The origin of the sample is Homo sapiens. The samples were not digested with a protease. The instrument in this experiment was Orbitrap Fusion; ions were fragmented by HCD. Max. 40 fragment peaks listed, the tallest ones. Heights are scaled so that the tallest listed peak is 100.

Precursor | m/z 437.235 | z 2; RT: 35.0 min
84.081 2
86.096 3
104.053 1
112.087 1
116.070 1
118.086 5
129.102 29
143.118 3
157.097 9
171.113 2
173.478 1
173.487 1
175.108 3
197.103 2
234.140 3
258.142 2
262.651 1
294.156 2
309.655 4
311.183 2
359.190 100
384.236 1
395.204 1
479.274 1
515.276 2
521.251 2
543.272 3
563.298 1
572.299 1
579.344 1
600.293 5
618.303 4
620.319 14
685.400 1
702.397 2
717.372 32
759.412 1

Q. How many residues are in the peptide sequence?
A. Number of residues: 9.

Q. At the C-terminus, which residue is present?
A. Valine [V].

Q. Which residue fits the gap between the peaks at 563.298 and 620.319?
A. A residue mass of 57.021, that of glycine (G), matches the observed gap of 57.021.

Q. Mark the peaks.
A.
118.086: y1
175.108: y2
563.298: y5
620.319: y6
717.372: y7
359.190: y7^2
157.097: b2
234.140: b5^2
129.102: a2
311.183: internal PGR
543.272: internal PGRTM
600.293: internal PGRTMG
104.053: M immonium
112.087: R-NH3 immonium

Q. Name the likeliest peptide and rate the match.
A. GVPGRTMGV
Confidence: 99%
Other possibilities: none

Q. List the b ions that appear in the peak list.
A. b2 and b5.

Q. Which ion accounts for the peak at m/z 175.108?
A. m/z: 175.108 | Ion: y2 | Description: the last 2 residues (GV), charge 1+

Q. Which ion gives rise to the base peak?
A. The ion at m/z 359.190 is y7^2, corresponding to the last 7 residues (PGRTMGV), charge 2+.